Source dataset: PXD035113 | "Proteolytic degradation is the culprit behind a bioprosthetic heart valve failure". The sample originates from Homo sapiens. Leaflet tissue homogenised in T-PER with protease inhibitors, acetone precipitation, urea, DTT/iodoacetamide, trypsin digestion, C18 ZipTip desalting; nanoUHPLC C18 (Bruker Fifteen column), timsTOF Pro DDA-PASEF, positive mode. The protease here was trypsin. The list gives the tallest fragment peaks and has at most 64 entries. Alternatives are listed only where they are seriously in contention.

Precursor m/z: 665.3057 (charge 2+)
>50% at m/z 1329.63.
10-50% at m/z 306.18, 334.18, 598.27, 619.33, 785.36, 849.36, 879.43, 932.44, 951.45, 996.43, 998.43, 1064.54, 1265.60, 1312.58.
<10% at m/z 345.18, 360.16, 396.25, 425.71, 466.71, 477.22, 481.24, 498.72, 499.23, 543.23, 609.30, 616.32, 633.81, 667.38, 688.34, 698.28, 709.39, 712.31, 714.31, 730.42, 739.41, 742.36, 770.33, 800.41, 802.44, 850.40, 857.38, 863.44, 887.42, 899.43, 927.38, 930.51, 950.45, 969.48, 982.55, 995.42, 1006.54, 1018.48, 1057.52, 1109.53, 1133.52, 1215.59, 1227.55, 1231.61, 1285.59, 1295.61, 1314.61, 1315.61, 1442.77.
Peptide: (+57.02)-YIFHNFM(+15.99)ER - 0.80
Measured neutral mass: 1328.597 Da
Peak identities: b6 = 879.43, y7-CH4SO = 932.44, y6 = 849.36, y7 = 996.43, a2 = 306.18, y6-CH4SO = 785.36, y4 = 598.27, b2 = 334.18, y5 = 712.31, y8 = 1109.53, y7++ = 498.72, b3 = 481.24